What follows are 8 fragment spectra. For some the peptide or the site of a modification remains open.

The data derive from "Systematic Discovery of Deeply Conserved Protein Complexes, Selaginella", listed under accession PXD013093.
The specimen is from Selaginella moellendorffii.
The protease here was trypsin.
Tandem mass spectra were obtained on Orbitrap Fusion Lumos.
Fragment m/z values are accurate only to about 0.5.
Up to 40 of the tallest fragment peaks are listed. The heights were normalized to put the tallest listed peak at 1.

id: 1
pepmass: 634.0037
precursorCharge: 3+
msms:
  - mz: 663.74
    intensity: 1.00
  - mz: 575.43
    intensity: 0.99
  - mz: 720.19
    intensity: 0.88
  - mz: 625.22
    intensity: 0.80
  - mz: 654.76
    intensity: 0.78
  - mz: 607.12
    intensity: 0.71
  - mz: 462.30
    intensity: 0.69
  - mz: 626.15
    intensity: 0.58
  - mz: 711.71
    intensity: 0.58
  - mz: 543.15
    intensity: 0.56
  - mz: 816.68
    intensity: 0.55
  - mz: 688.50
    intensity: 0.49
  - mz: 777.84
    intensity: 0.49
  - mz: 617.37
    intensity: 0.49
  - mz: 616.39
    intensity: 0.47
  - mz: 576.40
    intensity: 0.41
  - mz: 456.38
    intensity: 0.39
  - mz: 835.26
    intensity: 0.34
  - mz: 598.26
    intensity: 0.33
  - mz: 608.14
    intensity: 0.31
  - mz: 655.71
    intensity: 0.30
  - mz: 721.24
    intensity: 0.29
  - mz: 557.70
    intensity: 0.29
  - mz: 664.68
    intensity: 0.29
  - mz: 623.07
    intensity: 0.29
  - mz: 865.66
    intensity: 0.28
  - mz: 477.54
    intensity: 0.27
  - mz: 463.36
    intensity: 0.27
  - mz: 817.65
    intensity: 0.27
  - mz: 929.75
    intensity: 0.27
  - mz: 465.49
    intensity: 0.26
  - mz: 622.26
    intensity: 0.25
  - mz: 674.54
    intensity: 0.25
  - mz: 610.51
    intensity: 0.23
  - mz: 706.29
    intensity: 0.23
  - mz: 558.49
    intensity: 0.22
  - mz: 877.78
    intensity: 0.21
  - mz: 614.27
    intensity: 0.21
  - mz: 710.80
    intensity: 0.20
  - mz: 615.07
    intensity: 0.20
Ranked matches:
#1 AHSSIFNTLLQLLDDGR (0.90)
Chemical formula: C83H134N24O27; Measured neutral mass: 1898.989 Da
Marked peaks: 462.30 is y(4); 575.43 is y(5); 688.50 is y(6); 816.68 is y(7); 929.75 is y(8); 465.49 is y(8)^2; 543.15 is b(10)^2; 607.12 is b(11)^2; 663.74 is b(12)^2; 720.19 is b(13)^2; 777.84 is b(14)^2; 835.26 is b(15)^2; 477.54 is b(9)-H2O^2; 463.36 is y(4) iso1; 576.40 is y(5) iso1; 817.65 is y(7) iso1

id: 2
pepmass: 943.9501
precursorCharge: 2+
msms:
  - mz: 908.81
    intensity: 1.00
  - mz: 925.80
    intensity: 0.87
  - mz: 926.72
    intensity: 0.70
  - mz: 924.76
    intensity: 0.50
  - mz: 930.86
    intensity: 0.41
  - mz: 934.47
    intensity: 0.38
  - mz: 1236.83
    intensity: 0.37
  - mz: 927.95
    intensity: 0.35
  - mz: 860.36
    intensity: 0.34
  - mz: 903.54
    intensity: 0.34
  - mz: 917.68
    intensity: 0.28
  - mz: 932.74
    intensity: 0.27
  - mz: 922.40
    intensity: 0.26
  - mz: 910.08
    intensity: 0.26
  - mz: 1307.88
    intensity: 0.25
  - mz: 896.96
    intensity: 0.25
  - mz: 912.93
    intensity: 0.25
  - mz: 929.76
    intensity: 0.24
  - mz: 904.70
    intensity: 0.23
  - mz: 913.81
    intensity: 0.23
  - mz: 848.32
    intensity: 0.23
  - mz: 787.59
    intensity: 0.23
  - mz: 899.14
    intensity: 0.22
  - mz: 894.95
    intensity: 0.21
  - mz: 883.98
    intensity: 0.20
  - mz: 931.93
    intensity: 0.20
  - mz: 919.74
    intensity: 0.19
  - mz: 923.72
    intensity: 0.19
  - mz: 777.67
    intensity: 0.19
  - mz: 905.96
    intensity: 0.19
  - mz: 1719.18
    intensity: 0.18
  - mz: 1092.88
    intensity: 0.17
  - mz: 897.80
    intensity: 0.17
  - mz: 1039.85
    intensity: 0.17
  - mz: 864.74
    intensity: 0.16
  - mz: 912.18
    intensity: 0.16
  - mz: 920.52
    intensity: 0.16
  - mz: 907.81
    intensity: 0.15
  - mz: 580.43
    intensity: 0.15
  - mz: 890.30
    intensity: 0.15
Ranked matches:
#1 APPDAQASSDGIEFTQPR (0.90)
Chemical formula: C80H123N23O30; Measured neutral mass: 1885.886 Da
Marked peaks: 890.30 is y(7); 1236.83 is y(11); 860.36 is y(16)^2; 908.81 is y(17)^2; 580.43 is b(6); 922.40 is b(10)-H2O; 934.47 is precursor-H2O^2

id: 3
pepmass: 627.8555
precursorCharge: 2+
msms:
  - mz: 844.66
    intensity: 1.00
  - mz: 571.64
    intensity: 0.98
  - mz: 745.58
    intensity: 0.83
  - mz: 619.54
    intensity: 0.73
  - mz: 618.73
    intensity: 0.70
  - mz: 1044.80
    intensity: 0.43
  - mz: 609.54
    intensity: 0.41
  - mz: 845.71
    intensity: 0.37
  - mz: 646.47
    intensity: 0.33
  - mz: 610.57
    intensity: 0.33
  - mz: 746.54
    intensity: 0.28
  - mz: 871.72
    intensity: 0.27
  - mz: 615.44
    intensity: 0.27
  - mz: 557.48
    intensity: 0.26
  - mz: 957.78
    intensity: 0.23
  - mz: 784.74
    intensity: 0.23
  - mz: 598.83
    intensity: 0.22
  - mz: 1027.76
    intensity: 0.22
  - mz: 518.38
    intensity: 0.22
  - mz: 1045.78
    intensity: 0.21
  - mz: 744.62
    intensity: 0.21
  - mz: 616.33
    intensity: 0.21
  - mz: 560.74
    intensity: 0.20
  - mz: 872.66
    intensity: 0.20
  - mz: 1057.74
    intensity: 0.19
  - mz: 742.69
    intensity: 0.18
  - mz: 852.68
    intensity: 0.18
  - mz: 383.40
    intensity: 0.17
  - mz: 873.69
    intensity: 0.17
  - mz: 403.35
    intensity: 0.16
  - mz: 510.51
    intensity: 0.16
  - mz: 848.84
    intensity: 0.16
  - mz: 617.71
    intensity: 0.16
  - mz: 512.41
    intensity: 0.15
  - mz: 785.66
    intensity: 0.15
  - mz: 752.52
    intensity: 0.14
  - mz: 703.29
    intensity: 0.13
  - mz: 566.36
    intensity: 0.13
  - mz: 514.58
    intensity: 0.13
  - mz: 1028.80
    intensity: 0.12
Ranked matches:
#1 LPSIVVQDAQGK (0.99)
Chemical formula: C55H95N15O18; Measured neutral mass: 1253.696 Da
Marked peaks: 403.35 is y(4); 518.38 is y(5); 646.47 is y(6); 745.58 is y(7); 844.66 is y(8); 957.78 is y(9); 1044.80 is y(10); 571.64 is y(11)^2; 510.51 is b(5); 609.54 is b(6); 852.68 is b(8); 1027.76 is y(10)-NH3; 383.40 is a(4); 618.73 is precursor-H2O^2; 746.54 is y(7) iso1; 845.71 is y(8) iso1; 1028.80 is y(10)-NH3 iso1; 1045.78 is y(10) iso1

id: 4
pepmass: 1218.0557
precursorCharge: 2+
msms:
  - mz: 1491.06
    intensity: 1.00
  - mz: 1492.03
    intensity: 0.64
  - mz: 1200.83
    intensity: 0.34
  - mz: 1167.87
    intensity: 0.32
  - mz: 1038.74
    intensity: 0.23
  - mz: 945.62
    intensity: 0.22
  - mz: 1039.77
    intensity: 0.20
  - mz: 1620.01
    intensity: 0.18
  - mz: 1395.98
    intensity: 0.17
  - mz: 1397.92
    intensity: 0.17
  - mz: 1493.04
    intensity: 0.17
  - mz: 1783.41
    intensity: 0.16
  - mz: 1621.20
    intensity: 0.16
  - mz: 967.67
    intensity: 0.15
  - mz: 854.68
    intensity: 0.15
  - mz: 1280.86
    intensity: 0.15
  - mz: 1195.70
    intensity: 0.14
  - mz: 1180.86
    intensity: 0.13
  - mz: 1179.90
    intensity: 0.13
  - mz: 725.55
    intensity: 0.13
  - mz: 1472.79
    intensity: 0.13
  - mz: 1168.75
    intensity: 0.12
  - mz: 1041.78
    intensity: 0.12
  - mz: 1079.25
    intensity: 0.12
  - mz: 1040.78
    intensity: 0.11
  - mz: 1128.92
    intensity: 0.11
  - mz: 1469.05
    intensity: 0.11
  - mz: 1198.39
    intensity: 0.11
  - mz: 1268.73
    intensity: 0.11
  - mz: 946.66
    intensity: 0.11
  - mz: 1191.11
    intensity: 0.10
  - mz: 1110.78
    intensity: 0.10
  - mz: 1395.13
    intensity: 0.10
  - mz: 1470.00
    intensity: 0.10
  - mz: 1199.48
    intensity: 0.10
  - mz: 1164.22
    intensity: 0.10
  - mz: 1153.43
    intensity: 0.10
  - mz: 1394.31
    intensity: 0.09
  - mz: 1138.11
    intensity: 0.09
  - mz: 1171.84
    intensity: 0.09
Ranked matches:
#1 AFGDFDYEPLLEALEGDTGYGR (0.90)
Chemical formula: C110H155N25O38; Measured neutral mass: 2434.097 Da
Marked peaks: 725.55 is y(7); 854.68 is y(8); 967.67 is y(9); 1038.74 is y(10); 1167.87 is y(11); 1280.86 is y(12); 1491.06 is y(14); 1620.01 is y(15); 945.62 is b(8); 1268.73 is b(11); 1397.92 is b(12); 1469.05 is b(13); 946.66 is b(8) iso1; 1168.75 is y(11) iso1; 1470.00 is b(13) iso1; 1492.03 is y(14) iso1; 1621.20 is y(15) iso1

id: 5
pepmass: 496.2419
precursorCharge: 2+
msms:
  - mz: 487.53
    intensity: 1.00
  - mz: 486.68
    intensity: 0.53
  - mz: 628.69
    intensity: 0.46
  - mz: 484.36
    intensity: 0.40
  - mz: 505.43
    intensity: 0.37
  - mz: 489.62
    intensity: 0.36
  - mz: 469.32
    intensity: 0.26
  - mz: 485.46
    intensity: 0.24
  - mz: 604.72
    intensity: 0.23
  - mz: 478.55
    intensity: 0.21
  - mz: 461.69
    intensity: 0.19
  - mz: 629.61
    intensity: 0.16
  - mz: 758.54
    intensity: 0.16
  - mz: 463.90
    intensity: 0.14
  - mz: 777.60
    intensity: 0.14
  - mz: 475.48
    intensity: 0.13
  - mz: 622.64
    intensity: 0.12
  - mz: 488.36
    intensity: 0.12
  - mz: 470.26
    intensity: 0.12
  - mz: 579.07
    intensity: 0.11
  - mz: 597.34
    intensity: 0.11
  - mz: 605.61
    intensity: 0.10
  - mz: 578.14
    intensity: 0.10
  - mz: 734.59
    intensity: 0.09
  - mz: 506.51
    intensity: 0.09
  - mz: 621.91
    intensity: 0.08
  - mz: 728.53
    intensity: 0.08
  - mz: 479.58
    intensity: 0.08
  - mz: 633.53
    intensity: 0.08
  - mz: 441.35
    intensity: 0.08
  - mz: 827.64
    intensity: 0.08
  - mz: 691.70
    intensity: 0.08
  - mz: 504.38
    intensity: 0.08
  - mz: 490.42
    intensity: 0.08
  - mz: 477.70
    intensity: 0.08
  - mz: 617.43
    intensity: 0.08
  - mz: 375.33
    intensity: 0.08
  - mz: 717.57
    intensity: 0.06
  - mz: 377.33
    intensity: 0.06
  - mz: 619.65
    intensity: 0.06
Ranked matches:
#1 EEEVGAMVK (0.90)
Chemical formula: C41H70N10O16S; Measured neutral mass: 990.469 Da
Marked peaks: 377.33 is y(3); 505.43 is y(5); 604.72 is y(6); 469.32 is b(4)-H2O; 728.53 is b(7)-H2O; 827.64 is b(8)-H2O; 506.51 is y(5) iso1; 605.61 is y(6) iso1

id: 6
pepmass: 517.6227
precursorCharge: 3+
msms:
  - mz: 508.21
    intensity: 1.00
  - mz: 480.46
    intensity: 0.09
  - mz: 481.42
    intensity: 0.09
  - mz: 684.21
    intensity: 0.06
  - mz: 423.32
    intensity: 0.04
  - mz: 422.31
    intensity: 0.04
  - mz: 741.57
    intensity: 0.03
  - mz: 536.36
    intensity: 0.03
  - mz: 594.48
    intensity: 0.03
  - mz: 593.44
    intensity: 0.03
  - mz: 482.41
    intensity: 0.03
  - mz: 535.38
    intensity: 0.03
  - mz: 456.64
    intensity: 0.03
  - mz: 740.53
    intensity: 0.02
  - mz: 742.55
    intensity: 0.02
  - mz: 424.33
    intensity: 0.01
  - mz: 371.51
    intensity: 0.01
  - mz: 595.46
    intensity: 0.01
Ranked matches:
#1 ALPPNALAELSQAQK (0.60)
Measured neutral mass: 1549.846 Da
Marked peaks: 684.21 is y(13)^2; 740.53 is y(14)^2; 594.48 is b(12)-H2O^2; 536.36 is a(6)

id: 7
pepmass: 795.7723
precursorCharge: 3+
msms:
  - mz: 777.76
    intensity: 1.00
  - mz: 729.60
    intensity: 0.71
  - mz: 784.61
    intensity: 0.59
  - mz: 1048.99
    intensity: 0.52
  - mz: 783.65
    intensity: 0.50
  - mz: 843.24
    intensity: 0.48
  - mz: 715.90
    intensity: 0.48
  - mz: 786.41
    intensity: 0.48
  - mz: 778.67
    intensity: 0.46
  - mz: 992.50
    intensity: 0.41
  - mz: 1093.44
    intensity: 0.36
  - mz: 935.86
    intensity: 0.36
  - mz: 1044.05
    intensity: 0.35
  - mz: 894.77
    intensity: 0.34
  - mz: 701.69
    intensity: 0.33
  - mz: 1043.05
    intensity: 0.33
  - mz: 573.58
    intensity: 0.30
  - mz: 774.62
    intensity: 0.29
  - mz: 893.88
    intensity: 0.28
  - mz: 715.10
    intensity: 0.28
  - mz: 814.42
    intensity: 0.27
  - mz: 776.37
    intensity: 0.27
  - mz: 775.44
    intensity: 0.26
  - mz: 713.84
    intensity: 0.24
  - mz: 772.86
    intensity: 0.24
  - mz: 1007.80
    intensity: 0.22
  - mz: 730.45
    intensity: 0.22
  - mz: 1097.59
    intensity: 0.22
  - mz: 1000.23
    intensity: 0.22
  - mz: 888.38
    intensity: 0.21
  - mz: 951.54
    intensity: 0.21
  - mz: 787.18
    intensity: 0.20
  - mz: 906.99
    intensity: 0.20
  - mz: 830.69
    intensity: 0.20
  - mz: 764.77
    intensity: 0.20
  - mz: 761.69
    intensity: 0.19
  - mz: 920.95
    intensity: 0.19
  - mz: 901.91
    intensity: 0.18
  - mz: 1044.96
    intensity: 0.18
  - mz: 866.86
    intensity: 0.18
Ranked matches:
#1 SLVAADAMERPFVALLQGLLDR (0.99)
Chemical formula: C106H177N29O31S; Measured neutral mass: 2384.295 Da
Marked peaks: 573.58 is y(5); 701.69 is y(6); 1097.59 is y(10); 1044.05 is y(19)^2; 1093.44 is y(20)^2; 888.38 is b(9); 786.41 is b(15)^2; 843.24 is b(16)^2; 906.99 is b(17)^2; 935.86 is b(18)^2; 992.50 is b(19)^2; 1048.99 is b(20)^2; 814.42 is y(7) or y(14)^2

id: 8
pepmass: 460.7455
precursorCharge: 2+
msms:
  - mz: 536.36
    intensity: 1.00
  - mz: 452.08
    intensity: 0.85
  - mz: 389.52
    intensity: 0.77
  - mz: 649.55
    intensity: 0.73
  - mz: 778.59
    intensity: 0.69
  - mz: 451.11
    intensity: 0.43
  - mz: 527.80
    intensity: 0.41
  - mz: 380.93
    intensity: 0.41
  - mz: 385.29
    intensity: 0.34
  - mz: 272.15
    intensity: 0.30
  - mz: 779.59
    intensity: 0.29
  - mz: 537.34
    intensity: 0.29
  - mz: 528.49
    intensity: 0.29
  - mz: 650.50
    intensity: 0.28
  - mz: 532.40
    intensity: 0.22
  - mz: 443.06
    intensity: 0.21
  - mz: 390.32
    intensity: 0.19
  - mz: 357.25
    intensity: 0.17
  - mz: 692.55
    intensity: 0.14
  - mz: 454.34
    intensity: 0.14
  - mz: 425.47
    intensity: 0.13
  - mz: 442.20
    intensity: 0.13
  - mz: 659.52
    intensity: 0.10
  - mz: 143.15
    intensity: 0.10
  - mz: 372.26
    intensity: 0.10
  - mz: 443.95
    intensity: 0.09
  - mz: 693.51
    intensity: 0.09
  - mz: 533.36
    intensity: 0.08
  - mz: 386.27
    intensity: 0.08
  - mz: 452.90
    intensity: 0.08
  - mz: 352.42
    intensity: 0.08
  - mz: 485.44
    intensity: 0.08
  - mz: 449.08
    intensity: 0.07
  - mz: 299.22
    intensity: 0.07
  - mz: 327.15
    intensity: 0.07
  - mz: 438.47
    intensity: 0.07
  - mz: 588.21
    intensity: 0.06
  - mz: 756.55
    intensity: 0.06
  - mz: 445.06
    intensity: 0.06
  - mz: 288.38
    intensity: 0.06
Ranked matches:
#1 AAEIFNQK (0.99)
Chemical formula: C41H65N11O13; Measured neutral mass: 919.476 Da
Marked peaks: 389.52 is y(3); 536.36 is y(4); 649.55 is y(5); 778.59 is y(6); 425.47 is y(7)^2; 143.15 is b(2); 272.15 is b(3); 385.29 is b(4); 532.40 is b(5); 372.26 is y(3)-NH3; 756.55 is b(7)-H2O; 452.08 is precursor-H2O^2; 386.27 is b(4) iso1; 533.36 is b(5) iso1; 537.34 is y(4) iso1; 650.50 is y(5) iso1; 779.59 is y(6) iso1